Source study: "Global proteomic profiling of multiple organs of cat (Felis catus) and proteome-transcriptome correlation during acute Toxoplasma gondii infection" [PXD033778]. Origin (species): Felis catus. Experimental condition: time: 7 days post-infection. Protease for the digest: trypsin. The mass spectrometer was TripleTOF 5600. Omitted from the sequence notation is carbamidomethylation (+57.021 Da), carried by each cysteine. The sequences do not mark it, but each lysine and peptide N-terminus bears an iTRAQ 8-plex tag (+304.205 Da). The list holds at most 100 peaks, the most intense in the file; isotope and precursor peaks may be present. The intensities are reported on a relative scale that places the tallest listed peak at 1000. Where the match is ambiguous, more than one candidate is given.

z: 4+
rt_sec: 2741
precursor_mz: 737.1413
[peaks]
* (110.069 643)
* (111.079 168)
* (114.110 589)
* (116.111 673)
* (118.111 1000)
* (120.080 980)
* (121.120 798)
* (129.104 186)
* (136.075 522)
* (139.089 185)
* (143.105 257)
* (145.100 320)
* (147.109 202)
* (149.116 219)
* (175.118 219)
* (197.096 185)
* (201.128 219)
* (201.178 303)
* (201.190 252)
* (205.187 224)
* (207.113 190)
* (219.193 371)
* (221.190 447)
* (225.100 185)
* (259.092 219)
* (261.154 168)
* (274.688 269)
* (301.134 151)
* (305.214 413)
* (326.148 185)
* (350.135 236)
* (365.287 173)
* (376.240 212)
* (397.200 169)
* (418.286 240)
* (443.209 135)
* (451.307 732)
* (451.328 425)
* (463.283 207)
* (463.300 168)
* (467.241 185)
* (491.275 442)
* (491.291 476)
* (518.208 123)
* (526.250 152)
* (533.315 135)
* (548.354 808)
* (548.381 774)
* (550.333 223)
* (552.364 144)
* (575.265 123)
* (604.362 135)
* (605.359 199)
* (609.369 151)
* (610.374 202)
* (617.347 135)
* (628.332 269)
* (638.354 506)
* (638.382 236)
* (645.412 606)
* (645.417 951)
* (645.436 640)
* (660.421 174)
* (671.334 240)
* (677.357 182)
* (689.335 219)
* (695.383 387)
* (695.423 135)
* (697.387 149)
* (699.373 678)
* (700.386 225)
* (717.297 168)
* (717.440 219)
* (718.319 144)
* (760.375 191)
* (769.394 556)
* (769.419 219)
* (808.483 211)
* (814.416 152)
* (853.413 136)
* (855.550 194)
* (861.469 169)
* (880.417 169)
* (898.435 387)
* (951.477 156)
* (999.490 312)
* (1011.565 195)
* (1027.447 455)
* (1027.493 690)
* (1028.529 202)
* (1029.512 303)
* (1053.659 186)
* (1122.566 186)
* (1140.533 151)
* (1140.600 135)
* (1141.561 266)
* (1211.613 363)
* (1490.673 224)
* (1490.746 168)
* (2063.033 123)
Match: WFMEEIAYDITSHYPLPPK, 99%
Elemental formula: C126[13C]14H205N29[15N]2O36S
Bond coverage: 10 of 18
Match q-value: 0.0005
Species: Felis catus
Precursor neutral mass: 2944.536 Da
Ion assignments: {"118.11": "reporter", "645.42": "y3", "121.12": "reporter", "548.38": "y2", "451.31": "y1", "1027.49": "b5", "116.11": "reporter", "110.07": "immonium H", "114.11": "reporter", "769.39": "b3", "136.08": "immonium Y", "638.35": "b2", "491.29": "b1", "898.44": "b4", "1211.61": "b7", "999.49": "a5", "274.69": "y2 2+", "350.14": "AYD internal", "610.37": "a2", "855.55": "y5", "1122.57": "b6-H2O", "880.42": "b4-H2O", "463.30": "a1", "443.21": "EEIA internal"}